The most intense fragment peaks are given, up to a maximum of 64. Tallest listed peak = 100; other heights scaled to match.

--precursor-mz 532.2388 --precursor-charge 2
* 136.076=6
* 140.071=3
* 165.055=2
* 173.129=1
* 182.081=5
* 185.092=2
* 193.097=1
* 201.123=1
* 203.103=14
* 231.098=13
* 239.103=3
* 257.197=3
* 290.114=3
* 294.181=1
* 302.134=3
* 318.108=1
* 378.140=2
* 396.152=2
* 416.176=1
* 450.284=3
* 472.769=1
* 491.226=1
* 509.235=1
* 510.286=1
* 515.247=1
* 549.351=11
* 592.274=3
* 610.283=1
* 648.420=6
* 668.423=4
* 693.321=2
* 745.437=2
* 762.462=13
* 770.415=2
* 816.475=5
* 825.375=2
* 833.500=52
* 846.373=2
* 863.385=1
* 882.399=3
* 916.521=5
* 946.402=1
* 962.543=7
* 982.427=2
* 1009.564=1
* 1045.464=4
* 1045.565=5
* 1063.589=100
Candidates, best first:
1) EEHLTTNGY (high)
Mods: none
Calculated mass: 1062.4618 Da
Precursor mass error: +1.2 ppm
Matched intensity: 14%
Bond coverage: 5 of 8
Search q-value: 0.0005
Protein: Sortilin (SORT1, Q99523)
Organism: Homo sapiens
Observed mass: 1062.463 Da
Interpreted peaks: 182.08 y1, 239.10 y2, 396.15 b3, 509.24 b4, 610.28 b5, 825.38 b7, 882.40 b8, 378.14 b3-H2O, 491.23 b4-H2O, 592.27 b5-H2O, 693.32 b6-H2O, 231.10 a2, 136.08 imm. Y
Probably mixed in: TEANVVRKF/2 at m/z 532.30, with 294.18 y2, 302.13 b3, 416.18 b4, 450.28 y3, 515.25 b5, 549.35 y4, 648.42 y5, 762.46 y6, 770.42 b7, 833.50 y7, 962.54 y8

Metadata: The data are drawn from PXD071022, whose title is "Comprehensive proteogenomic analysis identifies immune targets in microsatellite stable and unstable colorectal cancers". Species: Homo sapiens. Recorded for this sample: material: primary tumor tissue (colon); clinical group: colorectal signet ring cell carcinoma; extract: HLA class I peptides (W6/32 immunoprecipitation). Which protease was used? None; the peptides were measured undigested. The mass spectrometer used for acquisition was Orbitrap Ascend.